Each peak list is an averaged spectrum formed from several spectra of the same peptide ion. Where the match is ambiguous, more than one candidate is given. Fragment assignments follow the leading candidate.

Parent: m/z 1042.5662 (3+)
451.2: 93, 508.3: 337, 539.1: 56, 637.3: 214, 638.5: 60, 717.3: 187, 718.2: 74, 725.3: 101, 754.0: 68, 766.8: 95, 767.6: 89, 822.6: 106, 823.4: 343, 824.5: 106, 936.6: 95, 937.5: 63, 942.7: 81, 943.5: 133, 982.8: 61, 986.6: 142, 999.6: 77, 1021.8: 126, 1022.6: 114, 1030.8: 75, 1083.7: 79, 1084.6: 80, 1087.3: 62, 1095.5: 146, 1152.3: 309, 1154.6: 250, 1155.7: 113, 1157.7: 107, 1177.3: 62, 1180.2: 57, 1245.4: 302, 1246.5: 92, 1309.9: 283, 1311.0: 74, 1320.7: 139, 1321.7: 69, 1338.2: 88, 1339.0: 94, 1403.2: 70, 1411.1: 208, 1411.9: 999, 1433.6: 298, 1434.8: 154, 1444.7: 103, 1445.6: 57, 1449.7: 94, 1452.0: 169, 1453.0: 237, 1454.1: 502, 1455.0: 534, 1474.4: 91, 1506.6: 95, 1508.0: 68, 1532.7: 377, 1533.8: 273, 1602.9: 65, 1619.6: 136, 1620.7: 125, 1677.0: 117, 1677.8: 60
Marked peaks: y1 = 451.2, y2 = 508.3, b2 = 539.1, y3 = 637.3, y3 isotope = 638.5, b10++ = 717.3, y10++ = 725.3, y11++ = 754.0, b11++ = 766.8, y4 = 823.4, y4 isotope = 824.5, y5 = 936.6, y5 isotope = 937.5, b6 = 943.5, b16++ = 986.6, b17++ = 1021.8, b18++ = 1095.5, b19++ = 1152.3, y7 = 1154.6, y7 isotope = 1155.7, b8 = 1157.7, y19++ = 1177.3, b20++ = 1245.4, b21++ = 1309.9, b9 = 1320.7, b9 isotope = 1321.7, b22++ = 1338.2, b10 = 1433.6, b10 isotope = 1434.8, y10 = 1449.7, y11 = 1506.6, b11 = 1532.7, b11 isotope = 1533.8, b13 = 1677.0, b13 isotope = 1677.8
Top candidate: (+304.21)-SFFSGLVDYIVSGPVVAM(+15.99)IWEGK(+304.21) (confidence 99%)
Matched intensity: 55%
Bonds covered: 16 of 22

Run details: Organism of origin: Arabidopsis thaliana. Tandem mass spectra were obtained by CID. Fragment m/z values are accurate only to about 0.5.